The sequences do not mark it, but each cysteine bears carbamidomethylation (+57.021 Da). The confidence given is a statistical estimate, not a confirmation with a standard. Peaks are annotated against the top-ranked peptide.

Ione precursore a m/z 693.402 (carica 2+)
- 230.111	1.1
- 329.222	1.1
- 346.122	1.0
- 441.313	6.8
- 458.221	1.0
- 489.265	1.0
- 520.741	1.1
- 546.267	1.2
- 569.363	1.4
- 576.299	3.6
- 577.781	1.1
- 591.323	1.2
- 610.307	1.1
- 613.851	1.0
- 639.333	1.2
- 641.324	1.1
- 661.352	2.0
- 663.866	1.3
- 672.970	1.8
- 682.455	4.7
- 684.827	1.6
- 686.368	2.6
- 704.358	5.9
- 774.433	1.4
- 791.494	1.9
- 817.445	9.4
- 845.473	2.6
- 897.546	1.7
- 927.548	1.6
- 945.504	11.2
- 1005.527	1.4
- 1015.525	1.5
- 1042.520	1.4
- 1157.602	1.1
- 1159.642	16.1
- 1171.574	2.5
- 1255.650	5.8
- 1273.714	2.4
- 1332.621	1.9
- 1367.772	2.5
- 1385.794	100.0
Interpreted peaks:
441.313 → b3
489.265 → y5
569.363 → b4
576.299 → y6
682.455 → b5
704.358 → y7
817.445 → y8
897.546 → b7
945.504 → y9
1159.642 → y10
Peptide matches:
1) LLK(hib)QIQSPASSK, 90%
Explained intensity: 29%; Backbone bonds with an ion: 6 of 11; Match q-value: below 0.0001; From protein: Microtubule-actin cross-linking factor 1, isoforms 1/2/3/4 (Macf1, Q9QXZ0); Protein positions: 1067-1078; Protein's organism: Mus musculus; Order taken from the database: P8-K12

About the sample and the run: This sample is of Mus musculus origin. Conditions of this sample: material: kidney. Proteins were subjected to digestion with trypsin. Acquired on timsTOF Pro. Processing: isotope clusters collapsed and converted to charge 1; other peaks left as measured.